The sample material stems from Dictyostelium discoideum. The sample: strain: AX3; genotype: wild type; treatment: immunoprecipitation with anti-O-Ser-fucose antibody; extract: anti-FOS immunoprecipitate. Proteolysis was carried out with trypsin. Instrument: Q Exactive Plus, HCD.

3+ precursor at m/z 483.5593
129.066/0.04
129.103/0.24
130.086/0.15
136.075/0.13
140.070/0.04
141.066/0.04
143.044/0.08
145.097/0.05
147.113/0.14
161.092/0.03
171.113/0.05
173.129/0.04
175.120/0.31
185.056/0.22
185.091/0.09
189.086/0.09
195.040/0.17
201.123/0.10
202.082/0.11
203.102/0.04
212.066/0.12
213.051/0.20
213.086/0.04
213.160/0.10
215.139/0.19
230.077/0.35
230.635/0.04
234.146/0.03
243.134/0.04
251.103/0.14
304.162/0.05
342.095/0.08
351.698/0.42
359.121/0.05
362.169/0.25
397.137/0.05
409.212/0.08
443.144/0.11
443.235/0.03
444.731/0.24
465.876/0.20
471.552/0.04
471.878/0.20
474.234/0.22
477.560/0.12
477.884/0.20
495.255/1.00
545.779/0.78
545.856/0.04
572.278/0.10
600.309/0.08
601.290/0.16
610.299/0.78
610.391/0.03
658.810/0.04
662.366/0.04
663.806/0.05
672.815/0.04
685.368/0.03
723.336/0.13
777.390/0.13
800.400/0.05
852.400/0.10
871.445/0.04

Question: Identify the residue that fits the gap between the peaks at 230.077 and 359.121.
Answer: Peak-to-peak difference 129.044; matches glutamate (E), residue mass 129.043.

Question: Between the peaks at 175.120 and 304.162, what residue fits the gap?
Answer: The spacing of 129.042 matches glutamate (E), whose residue mass is 129.043.

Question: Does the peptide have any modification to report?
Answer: Nope.

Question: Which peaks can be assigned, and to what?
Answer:
  175.12 y1
  185.09 internal-TT-H2O
  202.08 a2
  203.10 internal-TT
  212.07 b2-H2O
  213.05 b2-NH3
  215.14 internal-LE-CO
  230.08 b2
  230.64 y3++
  243.13 internal-LE
  304.16 y2
  342.10 b3-NH3
  351.70 y5++
  359.12 b3
  409.21 y6++
  443.14 b4-NH3
  443.24 y3-NH3
  444.73 y7++
  477.56 prec-H2O+++
  477.88 prec-NH3+++
  495.26 y8++
  545.78 y9++
  572.28 y4-NH3
  601.29 y10-H2O++
  610.30 y10++
  658.81 y11-NH3++
  685.37 y5-NH3

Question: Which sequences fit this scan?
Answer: {"DNETTADLERER": "99%"}

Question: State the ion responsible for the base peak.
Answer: m/z 495.255 = y8++; the last 8 residues (TADLERER), charge 2+.

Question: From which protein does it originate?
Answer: Nuclear pore protein (nup62, Q86IX4), residues 616 to 627.